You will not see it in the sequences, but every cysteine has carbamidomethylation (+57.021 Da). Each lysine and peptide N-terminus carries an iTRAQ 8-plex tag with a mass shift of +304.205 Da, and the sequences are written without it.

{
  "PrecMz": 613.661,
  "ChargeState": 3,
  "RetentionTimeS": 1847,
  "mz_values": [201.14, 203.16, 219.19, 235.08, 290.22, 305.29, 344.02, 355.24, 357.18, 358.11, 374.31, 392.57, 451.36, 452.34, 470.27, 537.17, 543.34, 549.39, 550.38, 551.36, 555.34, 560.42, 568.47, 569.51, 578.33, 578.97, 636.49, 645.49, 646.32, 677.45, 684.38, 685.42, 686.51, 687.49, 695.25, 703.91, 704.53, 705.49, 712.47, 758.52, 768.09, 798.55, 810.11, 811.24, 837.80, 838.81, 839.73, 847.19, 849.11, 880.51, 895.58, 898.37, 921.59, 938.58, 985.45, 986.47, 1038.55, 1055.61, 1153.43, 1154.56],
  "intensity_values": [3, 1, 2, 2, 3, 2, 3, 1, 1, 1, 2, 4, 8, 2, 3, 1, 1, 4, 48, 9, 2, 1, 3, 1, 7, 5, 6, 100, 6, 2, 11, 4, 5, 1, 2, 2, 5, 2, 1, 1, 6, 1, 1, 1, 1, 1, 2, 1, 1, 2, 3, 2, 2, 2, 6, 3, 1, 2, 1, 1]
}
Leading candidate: SYEPQED(-18.01)PGVK (confidence 0.80) or SYEPQE(-18.01)DPGVK (confidence 0.05)
Too few site-determining ions to place the modification firmly.
Protein: Transaldolase (Taldo1, Q9EQS0) | Position in protein: 205-215 | Precursor neutral mass: 1837.961 Da
Ion assignments, taking the likeliest candidate: y1 = 451.36, y1 iso1 = 452.34, y2 = 550.38, y2 iso1 = 551.36, b7 2+ = 568.47, y8 2+ = 578.33, b9-H2O 2+ = 636.49, b9 2+ = 645.49, b3 = 684.38, b3 iso1 = 685.42, y4 = 704.53, y4 iso1 = 705.49, b6 = 1038.55

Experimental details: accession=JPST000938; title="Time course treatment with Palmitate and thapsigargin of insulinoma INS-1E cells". Species sampled: Rattus rattus. The sample: material: INS-1E insulinoma cells; strain: INS-1E. Protein digestion was performed with trypsin. Setup: LTQ Orbitrap Velos, CID. Low-resolution MS/MS; allow 0.5 m/z on fragment masses.